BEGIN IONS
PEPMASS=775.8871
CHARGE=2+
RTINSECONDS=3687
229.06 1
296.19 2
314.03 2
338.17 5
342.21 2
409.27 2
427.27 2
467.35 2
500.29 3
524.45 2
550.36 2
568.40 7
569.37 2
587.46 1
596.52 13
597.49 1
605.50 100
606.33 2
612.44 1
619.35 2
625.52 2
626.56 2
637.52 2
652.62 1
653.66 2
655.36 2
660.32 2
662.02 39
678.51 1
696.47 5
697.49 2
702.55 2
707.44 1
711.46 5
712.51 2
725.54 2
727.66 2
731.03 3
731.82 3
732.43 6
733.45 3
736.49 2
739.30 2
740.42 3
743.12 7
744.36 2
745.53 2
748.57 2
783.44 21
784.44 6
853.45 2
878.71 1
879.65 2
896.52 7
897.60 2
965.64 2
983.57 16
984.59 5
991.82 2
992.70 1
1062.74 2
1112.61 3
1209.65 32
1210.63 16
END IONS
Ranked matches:
1) EVLPESISQTEYR	firm
Theoretical neutral mass: 1549.7624 Da
Precursor error: -1.8 ppm
Matched intensity: 73%
Cleavages seen: 9 of 12
Source protein: DUF1410 domain-containing protein (mhp447, Q600K8)
Taxon: Mesomycoplasma hyopneumoniae
Observed mass: 1549.760 Da
Residues whose order the peaks leave open: E5-S6, Q9-T10, Y12-R13
Fragment ions: 338.17 [y2], 467.35 [y3], 596.52 [y10-18^2+], 605.50 [y10^2+], 662.02 [y11^2+], 696.47 [y5], 697.49 [y5 M+1], 702.55 [y12-18^2+], 711.46 [y12^2+], 740.42 [a7], 783.44 [y6], 784.44 [y6 M+1], 896.52 [y7], 897.60 [y7 M+1], 983.57 [y8 or b9], 1112.61 [y9], 1209.65 [y10], 1210.63 [y10 M+1]

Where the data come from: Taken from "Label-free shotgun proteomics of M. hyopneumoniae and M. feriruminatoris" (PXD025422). The study covers Mesomycoplasma hyopneumoniae 232 and Mycoplasma feriruminatoris. The sample: strain: 232; material: cells; medium: Hayflick medium without glucose with 0.5% sodium pyruvate; time: 48 h growth. Cleavage enzyme: trypsin. MS2 spectra: CID, acquired on LTQ Orbitrap Velos. Fragment masses are of low resolution, good to about 0.5 m/z.